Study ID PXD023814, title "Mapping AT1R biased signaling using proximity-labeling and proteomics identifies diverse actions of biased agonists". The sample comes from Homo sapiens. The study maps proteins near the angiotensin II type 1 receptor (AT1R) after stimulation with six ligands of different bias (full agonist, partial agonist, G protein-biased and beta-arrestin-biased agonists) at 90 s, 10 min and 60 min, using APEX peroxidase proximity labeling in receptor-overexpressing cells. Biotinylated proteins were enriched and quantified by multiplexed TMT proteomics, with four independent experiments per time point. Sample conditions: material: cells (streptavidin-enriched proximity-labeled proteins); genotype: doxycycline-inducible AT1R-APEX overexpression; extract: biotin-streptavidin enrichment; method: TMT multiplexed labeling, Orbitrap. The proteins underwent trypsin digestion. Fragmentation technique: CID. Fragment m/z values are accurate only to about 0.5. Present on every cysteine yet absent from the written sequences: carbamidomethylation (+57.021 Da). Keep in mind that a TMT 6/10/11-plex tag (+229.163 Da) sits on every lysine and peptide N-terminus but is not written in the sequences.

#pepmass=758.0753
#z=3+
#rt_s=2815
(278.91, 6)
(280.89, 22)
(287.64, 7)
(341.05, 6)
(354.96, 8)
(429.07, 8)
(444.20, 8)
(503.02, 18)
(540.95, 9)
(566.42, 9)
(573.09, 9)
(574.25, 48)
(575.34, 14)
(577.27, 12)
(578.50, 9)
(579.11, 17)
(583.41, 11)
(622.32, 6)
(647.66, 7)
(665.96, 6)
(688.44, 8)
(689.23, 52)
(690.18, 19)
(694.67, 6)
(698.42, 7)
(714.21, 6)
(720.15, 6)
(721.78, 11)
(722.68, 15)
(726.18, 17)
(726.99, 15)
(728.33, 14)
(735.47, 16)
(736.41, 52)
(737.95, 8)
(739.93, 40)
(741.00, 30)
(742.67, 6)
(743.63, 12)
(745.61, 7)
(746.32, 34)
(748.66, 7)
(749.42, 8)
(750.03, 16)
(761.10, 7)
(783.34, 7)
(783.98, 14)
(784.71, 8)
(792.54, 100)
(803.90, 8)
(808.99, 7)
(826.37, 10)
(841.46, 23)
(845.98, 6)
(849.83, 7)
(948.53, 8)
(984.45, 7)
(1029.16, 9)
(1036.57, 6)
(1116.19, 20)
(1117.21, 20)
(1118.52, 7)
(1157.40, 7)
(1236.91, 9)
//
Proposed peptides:
1. TLPEGTNSSPQEIDPTK, 0.99
Modifications: only the fixed ones
Chemical formula: C92[13C]8H164N22[15N]2O35
Intensity explained: 38%
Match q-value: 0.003
Species: Homo sapiens
Peptide ends: one end was not made by the enzyme
Residues whose order the peaks leave open: T1-L2, E4-T6, P10-E12, P15-K17
Peak assignments: 792.54 [b13^2], 689.23 [y4], 574.25 [y3], 1116.19 [b9], 690.18 [y4 iso1], 579.11 [y8^2], 735.47 [b12^2], 722.68 [y11^2], 575.34 [y3 iso1], 1029.16 [b8], 540.95 [b3], 444.20 [b2], 287.64 [y3^2], 849.83 [b14^2], 783.34 [b13-H2O^2], 622.32 [y9^2], 665.96 [y10^2]